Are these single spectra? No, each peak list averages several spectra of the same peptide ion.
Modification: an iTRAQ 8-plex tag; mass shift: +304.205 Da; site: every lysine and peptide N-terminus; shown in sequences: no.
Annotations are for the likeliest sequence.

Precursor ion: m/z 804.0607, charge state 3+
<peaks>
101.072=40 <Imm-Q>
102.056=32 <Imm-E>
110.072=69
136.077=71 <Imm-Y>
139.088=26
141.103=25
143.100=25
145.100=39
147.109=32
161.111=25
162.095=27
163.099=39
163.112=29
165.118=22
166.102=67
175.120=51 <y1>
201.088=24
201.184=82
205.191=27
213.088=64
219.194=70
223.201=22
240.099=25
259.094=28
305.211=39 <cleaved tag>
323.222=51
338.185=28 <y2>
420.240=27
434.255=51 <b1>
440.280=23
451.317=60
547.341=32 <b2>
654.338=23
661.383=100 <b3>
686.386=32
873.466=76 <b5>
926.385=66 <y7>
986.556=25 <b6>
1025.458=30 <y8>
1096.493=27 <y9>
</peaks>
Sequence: EINPDLAEQAVSQDEEYR - almost certain, 99%
Chemical formula: C95[13C]7H160N27[15N]O39 | Theoretical neutral mass: 2409.1603 Da | Intensity explained: 40% | Bonds covered: 10 of 17 | Source protein: DNA recombination protein RmuC (rmuC, P0AG71) | Residues the ladder does not order: P4-D5, A7-Q9, S12-E16

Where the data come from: The sample material stems from Escherichia coli. Fragmentation technique: HCD.